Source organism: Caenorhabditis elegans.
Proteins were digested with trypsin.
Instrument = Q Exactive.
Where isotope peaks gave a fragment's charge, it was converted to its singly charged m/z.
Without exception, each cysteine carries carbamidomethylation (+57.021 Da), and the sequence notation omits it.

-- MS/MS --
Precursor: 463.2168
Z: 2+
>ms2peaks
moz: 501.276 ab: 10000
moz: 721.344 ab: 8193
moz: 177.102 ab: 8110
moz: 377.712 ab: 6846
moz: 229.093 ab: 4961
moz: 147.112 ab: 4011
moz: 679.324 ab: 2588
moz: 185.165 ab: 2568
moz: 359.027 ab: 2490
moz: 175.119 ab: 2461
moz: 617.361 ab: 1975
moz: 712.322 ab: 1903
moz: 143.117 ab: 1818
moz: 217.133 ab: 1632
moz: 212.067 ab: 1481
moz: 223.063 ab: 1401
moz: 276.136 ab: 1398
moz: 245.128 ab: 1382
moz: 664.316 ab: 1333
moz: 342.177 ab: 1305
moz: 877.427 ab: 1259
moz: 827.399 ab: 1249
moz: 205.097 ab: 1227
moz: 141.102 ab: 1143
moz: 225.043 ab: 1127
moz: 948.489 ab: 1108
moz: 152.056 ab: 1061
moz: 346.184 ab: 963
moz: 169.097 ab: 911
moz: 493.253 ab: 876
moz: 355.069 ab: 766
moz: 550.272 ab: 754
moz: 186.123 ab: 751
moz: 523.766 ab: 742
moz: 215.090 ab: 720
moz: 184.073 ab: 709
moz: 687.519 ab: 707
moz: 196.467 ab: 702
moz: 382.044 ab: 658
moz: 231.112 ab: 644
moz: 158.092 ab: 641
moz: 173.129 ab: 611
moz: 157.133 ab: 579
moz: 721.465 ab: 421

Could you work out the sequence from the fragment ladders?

Precursor m/z 463.2168 at 2+ works out to 924.419 Da neutral mass.

In the y series, reading runs from the C-terminus and begins at water plus a proton (19.018):
y1 175.119: +156.101 = R
y 346.184: +171.065 = a gap (could be G + N, in either order)
y 493.253: +147.069 = F
y 550.272: +57.019 = G
y 664.316: +114.044 = a gap consistent with N, or G + G
y 721.344: +57.028 = G
Step from the final y ion to the whole peptide (MH+): 204.08 = a gap (could be F + G, in either order)

The steps fix [204.08 Da]G[114.044 Da]GF[171.065 Da]R, where a mass stands for residues that they leave open.

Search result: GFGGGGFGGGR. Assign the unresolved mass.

- GF: calculated 204.090, observed 204.08
- GG: calculated 114.043, observed 114.044
- GGG: calculated 171.064, observed 171.065
Its calculated mass is 924.420 Da, and the precursor gives 924.419.

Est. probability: 0.99
Fragment matches: 158.092 y1-NH3 | 175.119 y1 | 177.102 a2 | 205.097 b2 | 229.093 GGGG internal | 346.184 y4 | 493.253 y5 | 550.272 y6 | 664.316 y8 | 721.344 y9